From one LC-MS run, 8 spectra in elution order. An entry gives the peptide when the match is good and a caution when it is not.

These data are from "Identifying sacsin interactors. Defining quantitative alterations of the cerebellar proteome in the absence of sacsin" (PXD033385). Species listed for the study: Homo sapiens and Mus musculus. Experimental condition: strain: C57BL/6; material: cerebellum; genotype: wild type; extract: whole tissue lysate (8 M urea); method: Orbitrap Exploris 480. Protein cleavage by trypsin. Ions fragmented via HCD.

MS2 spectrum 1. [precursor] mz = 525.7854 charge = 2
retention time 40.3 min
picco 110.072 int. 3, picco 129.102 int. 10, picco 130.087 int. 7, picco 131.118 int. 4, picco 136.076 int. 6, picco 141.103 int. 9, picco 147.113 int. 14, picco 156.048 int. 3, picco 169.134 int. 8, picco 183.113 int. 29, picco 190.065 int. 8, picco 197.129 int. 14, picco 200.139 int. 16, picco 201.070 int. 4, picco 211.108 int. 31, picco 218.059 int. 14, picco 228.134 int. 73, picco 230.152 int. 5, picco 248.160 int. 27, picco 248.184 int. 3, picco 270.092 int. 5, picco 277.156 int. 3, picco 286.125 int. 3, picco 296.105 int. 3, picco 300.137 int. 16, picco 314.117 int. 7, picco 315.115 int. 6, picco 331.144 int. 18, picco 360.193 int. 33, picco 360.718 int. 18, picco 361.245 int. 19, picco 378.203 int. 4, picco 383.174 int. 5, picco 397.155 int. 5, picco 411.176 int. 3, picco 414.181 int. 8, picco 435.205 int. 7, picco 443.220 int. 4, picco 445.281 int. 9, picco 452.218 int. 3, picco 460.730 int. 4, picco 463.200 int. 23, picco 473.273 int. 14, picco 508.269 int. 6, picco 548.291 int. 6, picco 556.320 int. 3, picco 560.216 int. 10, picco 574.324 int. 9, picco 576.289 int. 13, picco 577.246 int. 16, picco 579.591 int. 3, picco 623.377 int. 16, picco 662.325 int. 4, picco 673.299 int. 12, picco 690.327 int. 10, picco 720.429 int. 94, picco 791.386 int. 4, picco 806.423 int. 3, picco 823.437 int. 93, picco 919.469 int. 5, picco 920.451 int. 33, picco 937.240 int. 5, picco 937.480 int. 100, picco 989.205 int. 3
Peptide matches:
1. INCPVYITK	99%
Theoretical neutral mass: 1049.5580 Da
Matched intensity: 81%
Peaks accounted for:
147.113: y1
248.160: y2
361.245: y3
623.377: y5
720.429: y6
360.718: y6++
823.437: y7
937.480: y8
228.134: b2
331.144: b3
690.327: b6
129.102: y1-H2O
130.087: y1-NH3
230.152: y2-H2O
919.469: y8-H2O
920.451: y8-NH3
460.730: y8-NH3++
211.108: b2-NH3
314.117: b3-NH3
673.299: b6-NH3
200.139: a2
169.134: internal-PV-CO
190.065: internal-NC-CO
197.129: internal-PV
201.070: internal-CP
218.059: internal-NC
277.156: internal-YI
300.137: internal-CPV
360.193: internal-PVY
378.203: internal-YIT
414.181: internal-NCPV
463.200: internal-CPVY
473.273: internal-PVYI
574.324: internal-PVYIT
136.076: Y immonium

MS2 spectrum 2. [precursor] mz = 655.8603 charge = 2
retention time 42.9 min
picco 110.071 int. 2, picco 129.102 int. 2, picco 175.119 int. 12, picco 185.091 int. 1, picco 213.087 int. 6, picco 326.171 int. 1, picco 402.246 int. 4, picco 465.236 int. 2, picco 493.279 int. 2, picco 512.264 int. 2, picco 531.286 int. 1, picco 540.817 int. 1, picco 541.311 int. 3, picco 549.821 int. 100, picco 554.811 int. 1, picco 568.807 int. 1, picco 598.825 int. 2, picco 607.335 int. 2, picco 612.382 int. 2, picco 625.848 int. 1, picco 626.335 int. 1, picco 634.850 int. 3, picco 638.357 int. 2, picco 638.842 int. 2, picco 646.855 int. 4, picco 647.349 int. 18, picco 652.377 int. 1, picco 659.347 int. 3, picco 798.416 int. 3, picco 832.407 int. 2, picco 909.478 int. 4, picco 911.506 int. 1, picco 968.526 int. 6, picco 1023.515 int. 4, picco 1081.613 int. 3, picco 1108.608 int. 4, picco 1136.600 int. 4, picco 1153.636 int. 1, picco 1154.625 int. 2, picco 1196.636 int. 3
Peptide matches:
1. PDLGLRQENIR	99%
Theoretical neutral mass: 1309.7102 Da
Matched intensity: 89%
Termini: one end was not made by the enzyme
Peaks accounted for:
175.119: y1
402.246: y3
531.286: y4
659.347: y5
493.279: y8++
549.821: y9++
607.335: y10++
213.087: b2
326.171: b3
652.377: b6
909.478: b8
1023.515: b9
512.264: b9++
1136.600: b10
568.807: b10++
798.416: y6-NH3
911.506: y7-NH3
968.526: y8-NH3
1081.613: y9-NH3
540.817: y9-H2O++
541.311: y9-NH3++
1196.636: y10-NH3
598.825: y10-NH3++
185.091: a2
1108.608: a10
646.855: precursor-H2O++
647.349: precursor-NH3++

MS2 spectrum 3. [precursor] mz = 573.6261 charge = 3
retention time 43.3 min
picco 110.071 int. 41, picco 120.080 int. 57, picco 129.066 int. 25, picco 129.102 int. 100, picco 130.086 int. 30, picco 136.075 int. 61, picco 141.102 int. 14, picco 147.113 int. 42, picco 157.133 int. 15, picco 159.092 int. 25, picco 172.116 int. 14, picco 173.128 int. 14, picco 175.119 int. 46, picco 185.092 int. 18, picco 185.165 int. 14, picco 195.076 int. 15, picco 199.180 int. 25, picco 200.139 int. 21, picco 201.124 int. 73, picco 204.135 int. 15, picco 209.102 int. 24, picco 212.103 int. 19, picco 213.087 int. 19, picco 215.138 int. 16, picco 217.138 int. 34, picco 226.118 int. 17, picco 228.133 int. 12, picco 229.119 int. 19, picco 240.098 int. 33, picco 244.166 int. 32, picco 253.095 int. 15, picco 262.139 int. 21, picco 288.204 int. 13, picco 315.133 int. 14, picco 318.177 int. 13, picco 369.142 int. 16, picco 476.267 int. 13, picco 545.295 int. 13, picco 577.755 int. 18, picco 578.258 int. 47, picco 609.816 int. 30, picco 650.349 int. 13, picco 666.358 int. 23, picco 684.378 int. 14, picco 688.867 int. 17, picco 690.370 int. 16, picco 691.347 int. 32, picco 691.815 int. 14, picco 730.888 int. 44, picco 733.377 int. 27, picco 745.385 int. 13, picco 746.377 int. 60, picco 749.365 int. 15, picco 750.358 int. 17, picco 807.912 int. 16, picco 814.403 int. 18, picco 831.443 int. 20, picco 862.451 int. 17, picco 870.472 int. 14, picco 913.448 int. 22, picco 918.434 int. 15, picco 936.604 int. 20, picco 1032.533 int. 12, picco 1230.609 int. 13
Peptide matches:
1. EQELERTVQETIDK at M+1	99%
Theoretical neutral mass: 1716.8530 Da
Matched intensity: 25%
Peaks accounted for:
147.113: y1
262.139: y2
476.267: y4
733.377: y6
545.295: y9++
609.816: y10++
666.358: y11++
730.888: y12++
129.102: y1-H2O
130.086: y1-NH3
240.098: b2-H2O
369.142: b3-H2O

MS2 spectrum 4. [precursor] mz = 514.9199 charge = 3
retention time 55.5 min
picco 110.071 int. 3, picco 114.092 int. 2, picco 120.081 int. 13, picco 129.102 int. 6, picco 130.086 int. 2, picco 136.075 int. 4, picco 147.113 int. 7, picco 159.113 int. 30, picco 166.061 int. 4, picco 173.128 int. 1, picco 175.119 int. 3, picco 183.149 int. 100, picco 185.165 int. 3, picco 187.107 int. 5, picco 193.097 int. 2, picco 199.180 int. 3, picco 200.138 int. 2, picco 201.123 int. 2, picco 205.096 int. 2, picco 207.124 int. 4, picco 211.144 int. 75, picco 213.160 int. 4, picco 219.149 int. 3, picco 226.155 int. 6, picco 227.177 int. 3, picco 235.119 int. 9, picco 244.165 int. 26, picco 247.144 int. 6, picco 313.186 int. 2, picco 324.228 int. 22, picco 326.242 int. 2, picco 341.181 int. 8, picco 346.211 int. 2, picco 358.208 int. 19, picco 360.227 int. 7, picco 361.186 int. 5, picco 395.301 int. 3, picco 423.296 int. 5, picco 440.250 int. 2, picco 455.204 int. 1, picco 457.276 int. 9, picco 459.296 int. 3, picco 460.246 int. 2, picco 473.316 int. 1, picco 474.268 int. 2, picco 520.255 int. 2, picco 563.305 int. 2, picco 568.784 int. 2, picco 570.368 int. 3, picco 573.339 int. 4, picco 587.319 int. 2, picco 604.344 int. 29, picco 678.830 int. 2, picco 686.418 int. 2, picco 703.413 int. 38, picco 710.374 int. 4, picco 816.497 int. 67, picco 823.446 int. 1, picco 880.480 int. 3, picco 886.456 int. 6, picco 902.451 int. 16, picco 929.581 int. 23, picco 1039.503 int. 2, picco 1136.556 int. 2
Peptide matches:
1. SVGYPHPEWIW[+15.9949]R	15%
2. SVGYPHPEW[+15.9949]IWR	15%
Same sequence; the site is what is uncertain.
Peaks accounted for (first sequence):
175.119: y1
902.451: y6
1039.503: y7
520.255: y7++
1136.556: y8
568.784: y8++
678.830: y10++
187.107: b2
159.113: a2
110.071: H immonium
136.075: Y immonium

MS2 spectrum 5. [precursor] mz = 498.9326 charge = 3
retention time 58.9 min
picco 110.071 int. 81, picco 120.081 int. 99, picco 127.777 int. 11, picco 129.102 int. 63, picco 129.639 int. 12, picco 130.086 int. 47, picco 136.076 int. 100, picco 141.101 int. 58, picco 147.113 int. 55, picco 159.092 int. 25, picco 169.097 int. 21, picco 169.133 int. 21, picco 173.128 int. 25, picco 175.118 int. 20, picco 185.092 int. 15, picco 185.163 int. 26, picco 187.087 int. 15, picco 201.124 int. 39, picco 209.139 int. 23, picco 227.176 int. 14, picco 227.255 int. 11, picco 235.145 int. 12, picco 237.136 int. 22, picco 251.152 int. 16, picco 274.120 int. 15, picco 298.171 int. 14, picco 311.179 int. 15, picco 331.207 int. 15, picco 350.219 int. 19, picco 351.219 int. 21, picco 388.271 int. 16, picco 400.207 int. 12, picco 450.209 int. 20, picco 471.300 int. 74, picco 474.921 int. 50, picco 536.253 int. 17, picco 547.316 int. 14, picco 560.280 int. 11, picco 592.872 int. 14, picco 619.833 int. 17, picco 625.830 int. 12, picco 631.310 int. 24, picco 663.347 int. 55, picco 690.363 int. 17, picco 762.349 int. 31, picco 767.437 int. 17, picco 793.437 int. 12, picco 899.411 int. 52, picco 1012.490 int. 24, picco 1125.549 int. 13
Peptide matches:
1. APSLLLHMSSFYK at M+1	99%
Theoretical neutral mass: 1492.7748 Da
Matched intensity: 63%
Peaks accounted for:
147.113: y1
631.310: y5
762.349: y6
899.411: y7
450.209: y7++
1012.490: y8
619.833: y10++
663.347: y11++
474.921: y12+++
169.097: b2
129.102: y1-H2O
130.086: y1-NH3
141.101: a2
173.128: internal-SL-CO
185.092: internal-PS
201.124: internal-SL
227.176: internal-LL
251.152: internal-LH
110.071: H immonium
120.081: F immonium
136.076: Y immonium

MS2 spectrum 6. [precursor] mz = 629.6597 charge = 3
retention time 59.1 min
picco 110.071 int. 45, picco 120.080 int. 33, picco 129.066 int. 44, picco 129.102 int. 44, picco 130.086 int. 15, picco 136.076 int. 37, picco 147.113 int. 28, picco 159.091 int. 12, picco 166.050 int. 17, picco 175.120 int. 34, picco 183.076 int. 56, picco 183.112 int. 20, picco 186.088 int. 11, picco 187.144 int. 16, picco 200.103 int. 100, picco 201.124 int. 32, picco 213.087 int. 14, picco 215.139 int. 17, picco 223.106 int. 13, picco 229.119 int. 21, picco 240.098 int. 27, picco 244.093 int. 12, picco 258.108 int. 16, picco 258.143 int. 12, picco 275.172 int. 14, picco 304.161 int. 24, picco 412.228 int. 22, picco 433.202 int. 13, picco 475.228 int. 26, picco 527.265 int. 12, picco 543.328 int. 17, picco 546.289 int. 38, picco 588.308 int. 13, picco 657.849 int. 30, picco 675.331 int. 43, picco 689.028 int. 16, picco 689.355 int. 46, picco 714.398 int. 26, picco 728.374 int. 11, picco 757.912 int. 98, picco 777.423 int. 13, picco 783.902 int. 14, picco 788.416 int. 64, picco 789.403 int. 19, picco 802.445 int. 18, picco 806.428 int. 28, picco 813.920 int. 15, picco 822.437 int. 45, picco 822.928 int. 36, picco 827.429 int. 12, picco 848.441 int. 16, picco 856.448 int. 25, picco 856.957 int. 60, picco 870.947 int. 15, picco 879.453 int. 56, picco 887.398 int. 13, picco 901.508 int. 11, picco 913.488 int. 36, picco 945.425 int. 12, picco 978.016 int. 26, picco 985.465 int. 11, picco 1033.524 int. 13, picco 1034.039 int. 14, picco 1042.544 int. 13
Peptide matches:
1. GANESLERQILELEER at M+1	99%
Theoretical neutral mass: 1884.9541 Da
Matched intensity: 33%
Peaks accounted for:
175.120: y1
304.161: y2
433.202: y3
546.289: y4
675.331: y5
788.416: y6
901.508: y7
657.849: y10++
714.398: y11++
757.912: y12++
822.437: y13++
879.453: y14++
129.066: b2
985.465: b9
813.920: y13-NH3++
870.947: y14-NH3++

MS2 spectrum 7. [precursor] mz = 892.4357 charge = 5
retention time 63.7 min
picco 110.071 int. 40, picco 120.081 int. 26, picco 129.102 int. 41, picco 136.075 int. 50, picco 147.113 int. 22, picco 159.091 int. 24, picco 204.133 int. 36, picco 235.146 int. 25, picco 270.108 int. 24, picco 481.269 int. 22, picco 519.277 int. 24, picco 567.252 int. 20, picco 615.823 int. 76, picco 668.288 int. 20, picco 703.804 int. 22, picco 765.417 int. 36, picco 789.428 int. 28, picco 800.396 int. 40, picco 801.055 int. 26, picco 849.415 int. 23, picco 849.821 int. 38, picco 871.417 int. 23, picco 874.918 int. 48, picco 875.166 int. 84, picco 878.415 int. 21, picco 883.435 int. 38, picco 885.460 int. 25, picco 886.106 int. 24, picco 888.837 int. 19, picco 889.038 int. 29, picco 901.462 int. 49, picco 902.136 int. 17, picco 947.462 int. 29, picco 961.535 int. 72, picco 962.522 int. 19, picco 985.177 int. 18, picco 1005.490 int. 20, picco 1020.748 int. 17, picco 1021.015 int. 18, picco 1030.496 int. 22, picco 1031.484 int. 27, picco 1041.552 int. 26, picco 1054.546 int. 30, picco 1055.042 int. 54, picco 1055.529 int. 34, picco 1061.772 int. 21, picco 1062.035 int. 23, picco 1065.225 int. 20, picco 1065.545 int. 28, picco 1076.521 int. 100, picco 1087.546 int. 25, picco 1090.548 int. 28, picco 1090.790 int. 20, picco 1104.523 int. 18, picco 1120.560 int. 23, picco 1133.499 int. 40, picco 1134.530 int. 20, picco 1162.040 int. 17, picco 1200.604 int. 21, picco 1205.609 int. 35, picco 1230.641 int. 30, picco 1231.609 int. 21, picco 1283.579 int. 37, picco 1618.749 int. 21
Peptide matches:
1. VDYPRNESGDMAAVIHPNLQDQDWKPLHPGDPVFVSLDGK at M+1	85%
Theoretical neutral mass: 4456.1546 Da
Matched intensity: 54%
Peaks accounted for:
147.113: y1
204.133: y2
519.277: y5
765.417: y7
961.535: y9
481.269: y9++
1230.641: y12
615.823: y12++
789.428: y15++
901.462: y24+++
1041.552: y28+++
1065.225: y29+++
1133.499: b10
567.252: b10++
668.288: b12++
703.804: b13++
1618.749: b15
878.415: b16++
1104.523: b20++
1162.040: b21++
1283.579: b23++
1076.521: b28+++
1231.609: b33+++
129.102: y1-H2O
1031.484: b19-H2O++
888.837: precursor-NH3^5
270.108: internal-PGD
110.071: H immonium
120.081: F immonium
136.075: Y immonium
159.091: W immonium
889.038: precursor-NH3^5 13C

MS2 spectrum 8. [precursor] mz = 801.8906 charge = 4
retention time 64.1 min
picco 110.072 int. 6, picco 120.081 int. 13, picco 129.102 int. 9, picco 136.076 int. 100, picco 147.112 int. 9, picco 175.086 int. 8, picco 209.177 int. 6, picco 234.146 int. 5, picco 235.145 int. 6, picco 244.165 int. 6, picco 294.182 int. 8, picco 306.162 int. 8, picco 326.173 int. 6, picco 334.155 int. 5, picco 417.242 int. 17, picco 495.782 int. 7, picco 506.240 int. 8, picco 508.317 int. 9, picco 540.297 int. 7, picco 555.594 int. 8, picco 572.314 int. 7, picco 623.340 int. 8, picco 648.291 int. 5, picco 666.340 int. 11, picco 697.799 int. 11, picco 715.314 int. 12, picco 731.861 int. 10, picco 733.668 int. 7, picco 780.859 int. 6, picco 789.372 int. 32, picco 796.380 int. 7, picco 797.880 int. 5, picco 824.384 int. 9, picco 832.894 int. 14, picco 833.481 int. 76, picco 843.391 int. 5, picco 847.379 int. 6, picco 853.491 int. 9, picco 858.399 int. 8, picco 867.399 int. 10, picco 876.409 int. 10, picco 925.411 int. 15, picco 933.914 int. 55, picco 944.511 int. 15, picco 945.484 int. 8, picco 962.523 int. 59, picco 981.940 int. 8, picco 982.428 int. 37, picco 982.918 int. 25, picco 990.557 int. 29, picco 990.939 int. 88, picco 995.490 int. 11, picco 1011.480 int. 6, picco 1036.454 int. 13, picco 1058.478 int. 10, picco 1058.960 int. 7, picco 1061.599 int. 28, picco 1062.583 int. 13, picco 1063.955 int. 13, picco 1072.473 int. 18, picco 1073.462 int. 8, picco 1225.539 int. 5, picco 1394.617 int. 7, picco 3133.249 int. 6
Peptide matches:
1. QTSRVPLAHPEDMDSSDNYVEPLDTIFK	90%
Theoretical neutral mass: 3203.5081 Da
Matched intensity: 78%
Peaks accounted for:
147.112: y1
294.182: y2
508.317: y4
623.340: y5
833.481: y7
417.242: y7++
962.523: y8
1061.599: y9
572.314: b5
853.491: b8
990.557: b9
495.782: b9++
666.340: b12++
731.861: b13++
789.372: b14++
832.894: b15++
555.594: b15+++
876.409: b16++
933.914: b17++
990.939: b18++
1072.473: b19++
715.314: b19+++
129.102: y1-H2O
944.511: y8-H2O
945.484: y8-NH3
780.859: b14-NH3++
824.384: b15-NH3++
867.399: b16-H2O++
925.411: b17-NH3++
981.940: b18-H2O++
982.428: b18-NH3++
1063.955: b19-NH3++
326.173: internal-VEP
110.072: H immonium
120.081: F immonium
136.076: Y immonium